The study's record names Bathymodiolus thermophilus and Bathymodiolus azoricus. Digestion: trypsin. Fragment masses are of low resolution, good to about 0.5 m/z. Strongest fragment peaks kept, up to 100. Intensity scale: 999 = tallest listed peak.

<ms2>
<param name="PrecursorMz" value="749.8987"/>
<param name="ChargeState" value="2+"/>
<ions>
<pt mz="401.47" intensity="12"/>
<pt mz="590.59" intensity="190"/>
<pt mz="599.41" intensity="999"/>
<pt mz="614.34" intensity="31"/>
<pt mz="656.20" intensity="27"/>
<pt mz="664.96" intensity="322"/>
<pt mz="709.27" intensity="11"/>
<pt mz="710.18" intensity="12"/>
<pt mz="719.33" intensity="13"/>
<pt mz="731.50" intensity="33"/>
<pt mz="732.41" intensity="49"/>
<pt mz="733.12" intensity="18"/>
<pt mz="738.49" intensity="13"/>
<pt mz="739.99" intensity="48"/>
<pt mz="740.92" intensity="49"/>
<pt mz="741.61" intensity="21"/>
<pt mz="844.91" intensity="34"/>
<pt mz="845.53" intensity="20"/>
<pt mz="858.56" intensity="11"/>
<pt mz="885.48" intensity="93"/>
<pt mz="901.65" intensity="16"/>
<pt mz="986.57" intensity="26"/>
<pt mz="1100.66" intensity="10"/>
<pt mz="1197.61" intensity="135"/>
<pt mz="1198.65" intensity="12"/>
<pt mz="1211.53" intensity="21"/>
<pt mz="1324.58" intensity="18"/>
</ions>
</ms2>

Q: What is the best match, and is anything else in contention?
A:
1) AVMPNTPQQMLLR - 0.99

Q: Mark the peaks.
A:
* 590.59 = y10-H2O^2
* 599.41 = y10^2
* 614.34 = b6
* 664.96 = y11^2
* 740.92 = prec-H2O^2
* 741.61 = prec-NH3^2
* 885.48 = y7
* 986.57 = y8
* 1197.61 = y10
* 1198.65 = y10 M+1
* 1211.53 = b11
* 1324.58 = b12